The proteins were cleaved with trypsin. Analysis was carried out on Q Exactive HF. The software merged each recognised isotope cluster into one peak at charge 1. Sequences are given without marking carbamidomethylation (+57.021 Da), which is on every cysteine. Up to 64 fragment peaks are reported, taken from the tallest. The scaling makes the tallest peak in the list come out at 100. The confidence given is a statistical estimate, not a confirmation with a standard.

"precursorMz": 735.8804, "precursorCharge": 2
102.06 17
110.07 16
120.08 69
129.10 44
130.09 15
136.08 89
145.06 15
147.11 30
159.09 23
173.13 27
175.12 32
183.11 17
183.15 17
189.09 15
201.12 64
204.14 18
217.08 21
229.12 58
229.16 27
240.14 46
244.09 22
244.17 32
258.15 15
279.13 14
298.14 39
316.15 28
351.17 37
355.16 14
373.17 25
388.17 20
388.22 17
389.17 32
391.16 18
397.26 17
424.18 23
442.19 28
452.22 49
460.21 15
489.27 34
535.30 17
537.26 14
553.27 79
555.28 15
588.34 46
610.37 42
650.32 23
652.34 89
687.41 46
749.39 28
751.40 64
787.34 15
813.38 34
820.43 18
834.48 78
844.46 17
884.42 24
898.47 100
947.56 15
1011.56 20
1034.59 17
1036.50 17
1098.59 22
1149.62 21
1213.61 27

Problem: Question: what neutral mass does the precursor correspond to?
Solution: 1469.746 Da, i.e. (m/z − 1.00728) × 2.

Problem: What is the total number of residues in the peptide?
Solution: It has 14 residues.

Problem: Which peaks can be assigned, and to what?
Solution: {"y1": 147.11, "y2": 204.14, "y3": 351.17, "y4": 452.22, "y5": 553.27, "y6": 652.34, "y7": 751.40, "y8": 898.47, "y9": 1011.56, "y10": 1098.59, "y11": 1213.61, "b2": 145.06, "b3": 258.15, "b4": 373.17, "b5": 460.21, "y1-H2O": 129.10, "y1-NH3": 130.09, "y4-CH4SO": 388.22, "y5-CH4SO": 489.27, "y6-CH4SO": 588.34, "y7-CH4SO": 687.41, "y8-CH4SO": 834.48, "y9-CH4SO": 947.56, "y10-CH4SO": 1034.59, "y11-CH4SO": 1149.62, "b3-H2O": 240.14, "b4-H2O": 355.16, "b5-H2O": 442.19, "b6-H2O": 555.28, "internal SID-H2O": 298.14, "internal SID": 316.15, "immonium F": 120.08}

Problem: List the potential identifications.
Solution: GSIDSLFVVTTM[Oxidation]GK [near certain, 99%]

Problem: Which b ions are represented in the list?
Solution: b2, b3, b4 and b5.

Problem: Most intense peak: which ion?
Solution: The signal at m/z 898.47 corresponds to y8, namely the last 8 residues (FVVTTMGK), charge 1+.

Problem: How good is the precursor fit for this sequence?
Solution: A theoretical m/z of 735.8791 puts the error at +1.8 ppm.

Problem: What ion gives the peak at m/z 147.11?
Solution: The signal at m/z 147.11 corresponds to y1, namely the last residue (K), charge 1+.